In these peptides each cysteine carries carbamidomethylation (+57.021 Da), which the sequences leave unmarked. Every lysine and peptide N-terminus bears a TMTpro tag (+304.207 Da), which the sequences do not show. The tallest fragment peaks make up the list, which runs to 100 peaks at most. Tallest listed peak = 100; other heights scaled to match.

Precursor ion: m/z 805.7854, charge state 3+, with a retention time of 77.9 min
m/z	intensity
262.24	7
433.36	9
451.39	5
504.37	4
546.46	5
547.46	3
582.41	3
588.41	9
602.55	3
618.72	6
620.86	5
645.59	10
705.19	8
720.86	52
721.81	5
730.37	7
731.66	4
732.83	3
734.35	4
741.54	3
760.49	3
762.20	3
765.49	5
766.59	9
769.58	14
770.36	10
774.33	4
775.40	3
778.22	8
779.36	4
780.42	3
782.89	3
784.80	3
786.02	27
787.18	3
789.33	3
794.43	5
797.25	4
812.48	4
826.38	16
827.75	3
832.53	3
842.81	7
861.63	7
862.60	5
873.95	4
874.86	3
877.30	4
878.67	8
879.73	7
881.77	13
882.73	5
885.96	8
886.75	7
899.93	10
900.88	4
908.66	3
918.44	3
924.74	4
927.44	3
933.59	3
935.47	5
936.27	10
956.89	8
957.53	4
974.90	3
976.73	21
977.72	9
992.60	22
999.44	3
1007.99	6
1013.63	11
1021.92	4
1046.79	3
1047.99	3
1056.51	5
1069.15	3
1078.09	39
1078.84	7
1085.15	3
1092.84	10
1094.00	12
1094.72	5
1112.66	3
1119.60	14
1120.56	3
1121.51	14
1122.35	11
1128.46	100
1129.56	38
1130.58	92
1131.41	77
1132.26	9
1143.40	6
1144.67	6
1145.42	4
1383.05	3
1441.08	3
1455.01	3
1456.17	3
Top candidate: QIVSEDKELFNLESR
P(correct): 0.99
Mods: only the fixed ones; Monoisotopic mass: 2414.3302 Da; Error: +1.7 ppm; Intensity explained: 26%; Bond coverage: 12 of 14; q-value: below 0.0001; Protein: Protein Mis18-alpha (MIS18A, Q9NYP9); Taxon: Homo sapiens; Measured neutral mass: 2414.334 Da
Peak annotations:
y2 +SR	262.24
y6	765.49
y9++ +KEL	720.86
y10++ +D	778.22
y12++ +SE	885.96
y13++ +V	935.47
b1 +Q	433.36
b2 +I	546.46
b3 +V	645.59
b5 +SE	861.63
b6 +D	976.73
b7++ +K	705.19
b8++ +E	769.58
b9++ +L	826.38
b10++ +F	899.93
b11++ +N	956.89
b13++ +LE	1078.09
b14++ +S	1121.51
b5 iso1	862.60
b6 iso1	977.72

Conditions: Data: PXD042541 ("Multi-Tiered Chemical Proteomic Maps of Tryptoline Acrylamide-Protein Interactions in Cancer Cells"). The specimen is from Homo sapiens. The study maps protein targets of stereochemically defined, alkyne-tagged tryptoline acrylamide electrophiles (stereoprobes) in human cancer cells. It combines protein-directed and cysteine-directed activity-based protein profiling of compound-treated cells. Each run appears to combine several compound treatments in one multiplexed sample. Conditions of this sample: strain: Ramos; material: cells. Cleavage enzyme: trypsin. The peptide ions were fragmented by CID. Fragments were measured at unit resolution, so match them within 0.5 m/z.